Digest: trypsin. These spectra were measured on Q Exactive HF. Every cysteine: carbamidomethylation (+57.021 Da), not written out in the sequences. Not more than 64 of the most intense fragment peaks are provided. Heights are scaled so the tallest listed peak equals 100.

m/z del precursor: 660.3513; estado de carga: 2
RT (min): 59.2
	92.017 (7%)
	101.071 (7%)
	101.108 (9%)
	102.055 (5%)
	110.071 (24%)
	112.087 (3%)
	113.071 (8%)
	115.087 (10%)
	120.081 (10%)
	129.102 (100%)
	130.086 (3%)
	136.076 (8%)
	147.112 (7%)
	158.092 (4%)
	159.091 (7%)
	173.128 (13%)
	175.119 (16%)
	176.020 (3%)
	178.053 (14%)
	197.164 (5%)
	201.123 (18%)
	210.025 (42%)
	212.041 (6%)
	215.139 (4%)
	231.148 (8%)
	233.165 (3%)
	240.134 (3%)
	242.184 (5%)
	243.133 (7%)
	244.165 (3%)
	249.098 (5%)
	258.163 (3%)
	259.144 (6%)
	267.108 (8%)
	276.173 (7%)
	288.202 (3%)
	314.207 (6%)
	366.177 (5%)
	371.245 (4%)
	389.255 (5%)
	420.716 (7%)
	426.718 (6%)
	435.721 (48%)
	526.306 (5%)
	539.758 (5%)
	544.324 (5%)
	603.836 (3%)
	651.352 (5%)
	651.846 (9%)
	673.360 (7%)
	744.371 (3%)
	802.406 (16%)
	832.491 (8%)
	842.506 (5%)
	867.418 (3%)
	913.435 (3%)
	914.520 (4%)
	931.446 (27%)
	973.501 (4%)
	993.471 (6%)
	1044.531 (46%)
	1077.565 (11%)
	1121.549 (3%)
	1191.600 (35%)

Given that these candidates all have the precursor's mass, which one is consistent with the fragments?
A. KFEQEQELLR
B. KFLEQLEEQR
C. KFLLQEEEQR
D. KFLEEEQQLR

D (KFLEEEQQLR). Matched b and y ions: 5 for A, 7 for B, 6 for C and 10 for D.

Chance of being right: 99%
Interpreted peaks: 101.071 = Q immonium, 101.108 = a1, 102.055 = E immonium, 112.087 = R-17 immonium, 120.081 = F immonium, 158.092 = y1-17, 175.119 = y1, 258.163 = b2-18, 259.144 = b2-17, 276.173 = b2, 288.202 = y2, 371.245 = b3-18, 389.255 = b3, 526.306 = y4-18, 544.324 = y4, 651.352 = precursor-18^2+, 651.846 = precursor-17^2+, 673.360 = y5, 802.406 = y6, 913.435 = y7-18, 931.446 = y7, 1044.531 = y8, 1191.600 = y9